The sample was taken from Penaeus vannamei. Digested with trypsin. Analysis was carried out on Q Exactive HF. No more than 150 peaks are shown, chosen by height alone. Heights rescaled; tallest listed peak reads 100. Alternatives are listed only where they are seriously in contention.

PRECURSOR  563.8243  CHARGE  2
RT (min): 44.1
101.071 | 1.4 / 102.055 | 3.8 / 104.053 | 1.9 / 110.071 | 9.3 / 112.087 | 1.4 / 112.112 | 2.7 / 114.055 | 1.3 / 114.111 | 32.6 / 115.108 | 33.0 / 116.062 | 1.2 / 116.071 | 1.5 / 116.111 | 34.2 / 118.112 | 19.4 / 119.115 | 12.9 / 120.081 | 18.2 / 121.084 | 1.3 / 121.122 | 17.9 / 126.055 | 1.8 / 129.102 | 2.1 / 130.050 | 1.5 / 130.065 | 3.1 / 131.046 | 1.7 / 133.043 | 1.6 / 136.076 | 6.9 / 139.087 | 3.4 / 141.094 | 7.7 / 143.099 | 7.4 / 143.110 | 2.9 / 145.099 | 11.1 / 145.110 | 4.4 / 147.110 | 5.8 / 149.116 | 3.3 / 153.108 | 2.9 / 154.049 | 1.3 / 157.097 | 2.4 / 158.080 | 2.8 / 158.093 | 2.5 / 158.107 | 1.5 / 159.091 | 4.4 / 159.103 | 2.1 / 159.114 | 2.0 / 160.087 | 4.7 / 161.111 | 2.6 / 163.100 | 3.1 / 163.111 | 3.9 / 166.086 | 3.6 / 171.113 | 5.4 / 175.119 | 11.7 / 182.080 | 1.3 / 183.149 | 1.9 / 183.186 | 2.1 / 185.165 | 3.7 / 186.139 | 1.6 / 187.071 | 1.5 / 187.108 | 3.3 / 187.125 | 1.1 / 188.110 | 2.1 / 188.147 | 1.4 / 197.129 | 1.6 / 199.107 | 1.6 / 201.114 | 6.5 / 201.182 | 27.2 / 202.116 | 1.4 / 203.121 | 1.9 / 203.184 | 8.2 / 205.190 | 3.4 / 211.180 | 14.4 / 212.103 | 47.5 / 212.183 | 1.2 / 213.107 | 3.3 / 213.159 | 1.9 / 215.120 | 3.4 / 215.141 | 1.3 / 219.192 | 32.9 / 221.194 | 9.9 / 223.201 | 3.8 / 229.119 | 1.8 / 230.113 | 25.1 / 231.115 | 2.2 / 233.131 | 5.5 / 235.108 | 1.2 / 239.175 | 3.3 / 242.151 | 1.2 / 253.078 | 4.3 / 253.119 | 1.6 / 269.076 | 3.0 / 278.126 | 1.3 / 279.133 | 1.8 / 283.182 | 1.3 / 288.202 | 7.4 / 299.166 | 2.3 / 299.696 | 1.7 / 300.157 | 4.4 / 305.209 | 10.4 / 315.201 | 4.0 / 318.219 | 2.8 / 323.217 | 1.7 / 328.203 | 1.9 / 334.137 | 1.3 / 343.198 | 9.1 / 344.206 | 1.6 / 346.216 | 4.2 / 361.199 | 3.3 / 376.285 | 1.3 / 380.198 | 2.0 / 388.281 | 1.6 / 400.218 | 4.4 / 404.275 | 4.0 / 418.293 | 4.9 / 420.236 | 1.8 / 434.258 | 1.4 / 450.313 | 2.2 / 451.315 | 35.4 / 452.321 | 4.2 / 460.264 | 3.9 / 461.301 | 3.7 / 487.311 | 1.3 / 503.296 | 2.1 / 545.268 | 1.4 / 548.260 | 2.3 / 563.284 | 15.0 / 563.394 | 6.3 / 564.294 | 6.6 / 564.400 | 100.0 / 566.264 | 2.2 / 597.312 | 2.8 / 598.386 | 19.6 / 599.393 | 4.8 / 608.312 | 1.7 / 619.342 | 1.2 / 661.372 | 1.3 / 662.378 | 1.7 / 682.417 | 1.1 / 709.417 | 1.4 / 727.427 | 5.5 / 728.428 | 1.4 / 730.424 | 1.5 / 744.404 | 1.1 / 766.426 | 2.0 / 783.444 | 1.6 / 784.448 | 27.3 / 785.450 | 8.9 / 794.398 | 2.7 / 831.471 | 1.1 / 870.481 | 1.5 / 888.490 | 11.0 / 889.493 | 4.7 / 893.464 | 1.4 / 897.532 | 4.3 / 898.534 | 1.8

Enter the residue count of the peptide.
The peptide has 8 residues.

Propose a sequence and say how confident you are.
TAVAGEFK[iTRAQ8plex]
Assignment confidence: 0.95

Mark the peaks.
102.055	immonium E
114.111	tag reporter
115.108	tag reporter
116.111	tag reporter
118.112	tag reporter
119.115	tag reporter
121.122	tag reporter
145.099	a2+
242.151	internal-AVA
305.209	cleaved tag
315.201	a4+
334.137	internal-GEF
343.198	b4+
400.218	b5+
451.315	y1+
452.321	y1+ isotope
598.386	y2+
599.393	y2+ isotope
709.417	y3-H2O+
727.427	y3+
728.428	y3+ isotope
784.448	y4+
785.450	y4+ isotope

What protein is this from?
Putative microtubule-associated protein futsch (C7M84_003443, A0A3R7SVW2), residues 229 to 236.

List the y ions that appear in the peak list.
y1, y2, y3 and y4.